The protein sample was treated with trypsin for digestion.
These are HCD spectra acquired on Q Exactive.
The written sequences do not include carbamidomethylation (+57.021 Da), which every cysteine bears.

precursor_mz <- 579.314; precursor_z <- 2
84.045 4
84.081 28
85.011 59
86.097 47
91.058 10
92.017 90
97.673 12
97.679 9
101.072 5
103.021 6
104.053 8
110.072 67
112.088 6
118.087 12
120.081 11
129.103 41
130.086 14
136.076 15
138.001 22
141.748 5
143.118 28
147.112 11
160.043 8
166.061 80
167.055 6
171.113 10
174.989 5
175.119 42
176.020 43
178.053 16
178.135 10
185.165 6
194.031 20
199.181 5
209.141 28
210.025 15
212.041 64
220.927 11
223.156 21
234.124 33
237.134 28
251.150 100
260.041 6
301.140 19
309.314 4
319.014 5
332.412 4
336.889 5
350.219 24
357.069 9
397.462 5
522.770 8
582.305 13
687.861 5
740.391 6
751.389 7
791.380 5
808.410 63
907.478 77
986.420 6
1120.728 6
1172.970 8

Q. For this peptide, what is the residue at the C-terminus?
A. Arginine (R)

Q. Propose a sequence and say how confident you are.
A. IHVGYYLHR
Certainty: confident, 99%
Lower-ranked matches: -

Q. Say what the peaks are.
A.
251.150: b2
907.478: y7
110.072: imm(H)
808.410: y6
86.097: imm(L/I)
175.119: y1
350.219: b3
223.156: a2
136.076: imm(Y)
522.770: y8++
751.389: y5
112.088: imm(R-NH3)
791.380: y6-NH3